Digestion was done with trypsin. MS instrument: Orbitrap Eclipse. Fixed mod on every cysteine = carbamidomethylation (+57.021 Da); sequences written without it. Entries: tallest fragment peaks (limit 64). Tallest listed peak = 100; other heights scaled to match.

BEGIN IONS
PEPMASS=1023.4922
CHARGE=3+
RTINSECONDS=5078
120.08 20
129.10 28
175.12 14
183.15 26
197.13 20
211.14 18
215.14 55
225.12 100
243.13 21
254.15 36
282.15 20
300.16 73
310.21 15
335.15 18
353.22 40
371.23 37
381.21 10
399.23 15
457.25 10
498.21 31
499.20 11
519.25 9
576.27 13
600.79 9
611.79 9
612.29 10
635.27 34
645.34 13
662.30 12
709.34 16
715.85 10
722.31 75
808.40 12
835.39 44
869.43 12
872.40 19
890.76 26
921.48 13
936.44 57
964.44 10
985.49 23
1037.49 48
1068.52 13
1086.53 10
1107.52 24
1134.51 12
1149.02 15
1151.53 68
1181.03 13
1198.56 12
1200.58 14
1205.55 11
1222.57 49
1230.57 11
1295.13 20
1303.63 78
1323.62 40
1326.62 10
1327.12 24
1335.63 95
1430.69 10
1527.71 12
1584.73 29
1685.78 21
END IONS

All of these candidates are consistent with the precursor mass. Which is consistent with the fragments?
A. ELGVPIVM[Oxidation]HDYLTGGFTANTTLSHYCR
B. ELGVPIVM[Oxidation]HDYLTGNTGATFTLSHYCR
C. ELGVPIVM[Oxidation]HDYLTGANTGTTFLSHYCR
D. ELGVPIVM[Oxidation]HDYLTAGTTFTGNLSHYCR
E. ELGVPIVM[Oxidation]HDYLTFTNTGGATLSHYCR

Best fit: A
Matched b and y fragment ions: 24 for A, 17 for B, 16 for C, 15 for D and 18 for E.

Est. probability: 0.99
Ion assignments:
m/z 175.12: y1
m/z 335.15: y2
m/z 498.21: y3
m/z 635.27: y4
m/z 722.31: y5
m/z 835.39: y6
m/z 936.44: y7
m/z 1037.49: y8
m/z 519.25: y8^2
m/z 1151.53: y9
m/z 576.27: y9^2
m/z 1222.57: y10
m/z 611.79: y10^2
m/z 1323.62: y11
m/z 1527.71: y13
m/z 1584.73: y14
m/z 1685.78: y15
m/z 1107.52: y19^2
m/z 1181.03: y20^2
m/z 1230.57: y21^2
m/z 1335.63: y23^2
m/z 243.13: b2
m/z 300.16: b3
m/z 399.23: b4
m/z 1134.51: y9-NH3
m/z 1205.55: y10-NH3
m/z 1149.02: y20-CH4SO^2
m/z 1198.56: y21-CH4SO^2
m/z 1303.63: y23-CH4SO^2
m/z 1326.62: y23-H2O^2
m/z 1327.12: y23-NH3^2
m/z 225.12: b2-H2O
m/z 282.15: b3-H2O
m/z 381.21: b4-H2O
m/z 215.14: a2
m/z 371.23: a4
m/z 183.15: internal-PI-CO
m/z 197.13: internal-VP
m/z 211.14: internal-PI
m/z 254.15: internal-GVP
m/z 310.21: internal-VPI
m/z 457.25: internal-PIVM[Oxidation]
m/z 709.34: internal-PIVM[Oxidation]HD
m/z 120.08: immonium F
m/z 612.29: y10^2 isotope